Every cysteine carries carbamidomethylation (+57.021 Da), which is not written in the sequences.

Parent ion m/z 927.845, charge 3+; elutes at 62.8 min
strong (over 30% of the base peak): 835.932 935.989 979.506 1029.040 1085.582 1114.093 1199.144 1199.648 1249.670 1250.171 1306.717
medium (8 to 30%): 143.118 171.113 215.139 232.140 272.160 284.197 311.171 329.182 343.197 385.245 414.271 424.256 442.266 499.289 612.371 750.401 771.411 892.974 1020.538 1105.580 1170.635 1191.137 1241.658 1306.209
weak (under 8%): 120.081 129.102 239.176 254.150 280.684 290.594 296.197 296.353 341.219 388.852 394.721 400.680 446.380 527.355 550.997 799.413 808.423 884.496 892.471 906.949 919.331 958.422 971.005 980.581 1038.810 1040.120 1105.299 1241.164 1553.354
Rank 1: AVITGLGIVSSIGNNQQEVLASLREGR (secure)
Modifications: none | Elemental formula: C118H205N37O40 | Protein's organism: Escherichia coli
Ion assignments: 1114.093 [y21^2+] | 1029.040 [y19^2+] | 979.506 [y18^2+] | 1250.171 [y24^2+ iso1] | 1199.648 [y23^2+ iso1] | 1249.670 [y24^2+] | 1199.144 [y23^2+] | 1085.582 [y20^2+] | 935.989 [y17^2+] | 835.932 [y15^2+] | 1306.717 [y25^2+ iso1] | 171.113 [b2] | 143.118 [a2] | 442.266 [b5] | 612.371 [b7] | 1170.635 [y22^2+] | 1241.658 [y24-NH3^2+ iso1] | 424.256 [b5-H2O] | 414.271 [a5] | 284.197 [b3] | 215.139 [internal-IT] | 750.401 [y13^2+] | 272.160 [internal-ITG] | 1306.209 [y25^2+] | 1105.580 [y21-NH3^2+] | 232.140 [y2] | 329.182 [internal-TGLG] | 771.411 [y7-NH3] | 385.245 [b4] | 1241.164 [y24-NH3^2+] | 892.471 [y16^2+] | 341.219 [internal-GLGI] | 980.581 [b11-H2O] | 254.150 [internal-ITG-H2O] | 884.496 [y8-NH3] | 394.721 [y7^2+]

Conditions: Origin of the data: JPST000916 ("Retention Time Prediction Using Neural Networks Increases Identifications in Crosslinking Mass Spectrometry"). The sample was obtained from Escherichia coli. The study develops a neural network (xiRT) to predict chromatographic retention times of crosslinked peptides and uses them to rescore crosslink identifications. Data come from a DSS-crosslinked E. coli lysate separated by SEC, SCX, hSAX and reversed-phase chromatography, and from a crosslinked Fanconi anaemia monoubiquitin ligase complex separated by SCX and reversed phase. Sample conditions: material: Fanconi anaemia monoubiquitin ligase complex; extract: SCX fractionation; fraction: SCX 25 to 28. The digesting enzyme was trypsin. Acquired on Q Exactive.